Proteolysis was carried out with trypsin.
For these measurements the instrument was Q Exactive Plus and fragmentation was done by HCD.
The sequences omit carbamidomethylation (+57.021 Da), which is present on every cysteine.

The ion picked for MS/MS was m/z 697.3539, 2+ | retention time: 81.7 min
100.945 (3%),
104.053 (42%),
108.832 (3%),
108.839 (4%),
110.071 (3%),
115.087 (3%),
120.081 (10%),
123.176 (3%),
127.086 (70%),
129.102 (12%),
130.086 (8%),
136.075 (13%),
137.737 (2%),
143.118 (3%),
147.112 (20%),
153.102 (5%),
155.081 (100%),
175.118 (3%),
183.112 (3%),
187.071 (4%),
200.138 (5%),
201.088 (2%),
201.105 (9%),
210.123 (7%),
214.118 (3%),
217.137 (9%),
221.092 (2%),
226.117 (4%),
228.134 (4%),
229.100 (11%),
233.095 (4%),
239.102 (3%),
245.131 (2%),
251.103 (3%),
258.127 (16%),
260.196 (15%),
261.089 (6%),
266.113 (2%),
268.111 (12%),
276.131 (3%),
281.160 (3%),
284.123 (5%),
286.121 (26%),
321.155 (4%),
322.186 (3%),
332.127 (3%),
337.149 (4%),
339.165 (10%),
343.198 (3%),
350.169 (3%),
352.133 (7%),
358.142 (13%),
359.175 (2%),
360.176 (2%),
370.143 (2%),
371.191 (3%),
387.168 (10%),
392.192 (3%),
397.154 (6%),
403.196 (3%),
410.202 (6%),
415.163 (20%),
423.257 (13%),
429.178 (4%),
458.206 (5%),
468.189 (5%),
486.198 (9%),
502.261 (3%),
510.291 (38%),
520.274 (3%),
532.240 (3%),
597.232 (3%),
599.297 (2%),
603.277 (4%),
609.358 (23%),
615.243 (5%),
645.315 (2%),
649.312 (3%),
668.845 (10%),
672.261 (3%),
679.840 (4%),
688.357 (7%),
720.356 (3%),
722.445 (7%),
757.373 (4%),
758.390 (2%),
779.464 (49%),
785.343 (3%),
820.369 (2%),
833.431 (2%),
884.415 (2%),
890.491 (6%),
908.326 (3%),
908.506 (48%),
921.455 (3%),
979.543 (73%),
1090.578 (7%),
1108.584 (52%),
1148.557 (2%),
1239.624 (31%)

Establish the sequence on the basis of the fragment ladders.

Given a precursor m/z of 697.3539 and a charge of 2+, the neutral mass equals 1392.693 Da.

In the y series, reading runs from the C-terminus and begins at water plus a proton (19.018):
y1 147.112: +128.094 = K
y2 260.196: +113.084 = L/I
y3 423.257: +163.061 = Y
y4 510.291: +87.034 = S
y5 609.358: +99.067 = V
y6 722.445: +113.087 = L/I
y7 779.464: +57.019 = G
y8 908.506: +129.042 = E
y9 979.543: +71.037 = A
y10 1108.584: +129.041 = E
y11 1239.624: +131.040 = M
MH+ minus the last y ion: 154.08 = a gap, perhaps G + P

b ions read from the N-terminal end; the starting point is a proton (1.007):
b2 155.081: +154.074 = a gap, perhaps G + P
b3 286.121: +131.040 = M
b4 415.163: +129.042 = E
b5 486.198: +71.035 = A
b6 615.243: +129.045 = E
b7 672.261: +57.018 = G
b8 785.343: +113.082 = L/I
b9 884.415: +99.072 = V

So far the sequence reads <gap 154.074>MEAEGLVSYLK, with masses in place of the unread parts. Mass does not tell L from I, so L stands for either.

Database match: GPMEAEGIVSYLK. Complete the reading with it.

154.074 Da is GP, whose residues add up to 154.074.
Whole peptide: calculated 1392.696 Da, measured 1392.693.

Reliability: confident, 99%
Peaks accounted for:
m/z 147.112: y1
m/z 260.196: y2
m/z 423.257: y3
m/z 510.291: y4
m/z 609.358: y5
m/z 722.445: y6
m/z 779.464: y7
m/z 908.506: y8
m/z 979.543: y9
m/z 1108.584: y10
m/z 1239.624: y11
m/z 668.845: y12^2
m/z 155.081: b2
m/z 286.121: b3
m/z 415.163: b4
m/z 486.198: b5
m/z 615.243: b6
m/z 672.261: b7
m/z 785.343: b8
m/z 884.415: b9
m/z 129.102: y1-H2O
m/z 130.086: y1-NH3
m/z 890.491: y8-H2O
m/z 1090.578: y10-H2O
m/z 268.111: b3-H2O
m/z 397.154: b4-H2O
m/z 468.189: b5-H2O
m/z 597.232: b6-H2O
m/z 127.086: a2
m/z 258.127: a3
m/z 387.168: a4
m/z 458.206: a5
m/z 187.071: internal-EG
m/z 201.088: internal-EA
m/z 201.105: internal-PM-CO
m/z 229.100: internal-PM
m/z 233.095: internal-ME-CO
m/z 251.103: internal-SY
m/z 261.089: internal-ME
m/z 332.127: internal-MEA
m/z 350.169: internal-VSY
m/z 358.142: internal-PME
m/z 371.191: internal-AEGI
m/z 429.178: internal-PMEA
m/z 104.053: imm(M)
m/z 136.075: imm(Y)